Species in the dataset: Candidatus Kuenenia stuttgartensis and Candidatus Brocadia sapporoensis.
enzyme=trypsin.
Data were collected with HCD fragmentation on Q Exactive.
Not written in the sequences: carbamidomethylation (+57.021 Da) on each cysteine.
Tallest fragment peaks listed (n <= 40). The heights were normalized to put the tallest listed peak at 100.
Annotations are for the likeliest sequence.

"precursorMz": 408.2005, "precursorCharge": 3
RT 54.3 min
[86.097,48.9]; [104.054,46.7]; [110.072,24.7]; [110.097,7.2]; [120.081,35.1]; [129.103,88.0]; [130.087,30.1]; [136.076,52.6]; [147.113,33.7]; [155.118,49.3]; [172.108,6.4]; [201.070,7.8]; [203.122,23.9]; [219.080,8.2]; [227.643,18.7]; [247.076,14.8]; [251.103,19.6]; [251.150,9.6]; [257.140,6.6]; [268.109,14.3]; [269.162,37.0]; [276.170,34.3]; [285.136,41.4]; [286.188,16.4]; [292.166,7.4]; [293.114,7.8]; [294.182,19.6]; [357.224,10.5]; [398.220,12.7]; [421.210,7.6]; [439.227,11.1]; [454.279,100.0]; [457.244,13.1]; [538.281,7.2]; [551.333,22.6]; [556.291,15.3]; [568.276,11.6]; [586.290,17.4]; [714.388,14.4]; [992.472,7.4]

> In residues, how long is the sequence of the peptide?
9 amino acid residues.

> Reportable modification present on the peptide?
No, nothing to report.

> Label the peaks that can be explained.
- 147.113: y1 +K
- 294.182: y2 +F
- 457.244: y3 +Y
- 586.290: y4 +E
- 714.388: y5 +K
- 439.227: y6^2+ +Y
- 992.472: y7 +D
- 129.103: y1-18
- 130.087: y1-17
- 276.170: y2-18
- 568.276: y4-18
- 285.136: y4-17^2+
- 203.122: a2
- 421.210: int(YKE)
- 104.054: M immonium
- 120.081: F immonium
- 136.076: Y immonium

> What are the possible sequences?
VMDYKEYFK - confident

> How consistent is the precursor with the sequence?
Compared with the calculated m/z (408.1986), the error amounts to +4.6 ppm.

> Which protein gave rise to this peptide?
Hypothetical (Triheme) protein (KsCSTR_28140, Q1Q0T9, Kuenenia stuttgartiensis), residues 185 to 193.